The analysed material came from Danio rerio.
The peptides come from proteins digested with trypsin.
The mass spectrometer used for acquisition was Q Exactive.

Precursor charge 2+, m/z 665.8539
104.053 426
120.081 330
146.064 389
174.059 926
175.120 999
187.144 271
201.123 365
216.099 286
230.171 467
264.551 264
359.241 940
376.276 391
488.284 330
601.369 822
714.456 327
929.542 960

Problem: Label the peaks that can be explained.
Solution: 175.120 -> y(1); 359.241 -> y(3); 488.284 -> y(4); 601.369 -> y(5); 714.456 -> y(6); 929.542 -> y(8); 174.059 -> b(1); 146.064 -> a(1); 216.099 -> NT internal; 104.053 -> immonium M

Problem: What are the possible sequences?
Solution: [Acetyl]-MDLNTLIEALR
P(correct): 99%
Also possible: -

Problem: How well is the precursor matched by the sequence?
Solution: -2.2 ppm, based on a calculated m/z of 665.8554.